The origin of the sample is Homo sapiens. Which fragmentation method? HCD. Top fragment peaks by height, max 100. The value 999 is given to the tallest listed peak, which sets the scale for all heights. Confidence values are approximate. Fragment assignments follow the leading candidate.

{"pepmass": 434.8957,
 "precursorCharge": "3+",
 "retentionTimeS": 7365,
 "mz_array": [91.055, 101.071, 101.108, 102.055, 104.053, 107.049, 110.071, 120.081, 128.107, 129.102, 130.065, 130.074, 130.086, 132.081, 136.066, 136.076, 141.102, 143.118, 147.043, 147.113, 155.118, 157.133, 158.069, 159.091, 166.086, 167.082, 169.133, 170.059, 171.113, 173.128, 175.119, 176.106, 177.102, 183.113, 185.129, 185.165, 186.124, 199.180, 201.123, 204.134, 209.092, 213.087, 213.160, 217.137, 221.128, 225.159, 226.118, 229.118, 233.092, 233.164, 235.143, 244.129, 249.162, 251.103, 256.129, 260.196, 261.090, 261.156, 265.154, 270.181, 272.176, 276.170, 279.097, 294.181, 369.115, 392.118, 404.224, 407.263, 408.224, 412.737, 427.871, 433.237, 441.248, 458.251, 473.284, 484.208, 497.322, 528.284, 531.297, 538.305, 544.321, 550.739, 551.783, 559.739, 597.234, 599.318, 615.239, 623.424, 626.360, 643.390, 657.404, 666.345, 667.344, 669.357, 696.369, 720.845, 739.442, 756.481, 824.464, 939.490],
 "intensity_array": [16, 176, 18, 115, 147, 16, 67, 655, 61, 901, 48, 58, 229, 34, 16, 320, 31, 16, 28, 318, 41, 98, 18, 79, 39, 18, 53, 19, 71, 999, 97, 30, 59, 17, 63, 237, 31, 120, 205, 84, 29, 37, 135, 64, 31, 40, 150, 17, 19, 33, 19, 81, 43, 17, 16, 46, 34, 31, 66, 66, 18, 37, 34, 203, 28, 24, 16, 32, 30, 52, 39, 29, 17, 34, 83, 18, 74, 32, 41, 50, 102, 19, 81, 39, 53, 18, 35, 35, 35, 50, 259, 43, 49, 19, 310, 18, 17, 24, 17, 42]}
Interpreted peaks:
mz,ion
147.113,y1
294.181,y2
441.248,y3
221.128,y3(2+)
528.284,y4
599.318,y5
696.369,y6
824.464,y7
412.737,y7(2+)
939.490,y8
551.783,y9(2+)
201.123,b2
129.102,y1-H2O
130.086,y1-NH3
276.170,y2-H2O
256.129,y4-NH3(2+)
404.224,y7-NH3(2+)
183.113,b2-H2O
173.128,a2
244.129,int(DK)
251.103,int(YD-CO)
279.097,int(YD)
101.108,imm(K)
120.081,imm(F)
136.076,imm(Y)
Candidate: TVYDKPASFFK - 99%
Mods: none; Elemental formula: C63H91N13O17; Calculated monoisotopic mass: 1301.6656 Da; Precursor neutral mass: 1301.665 Da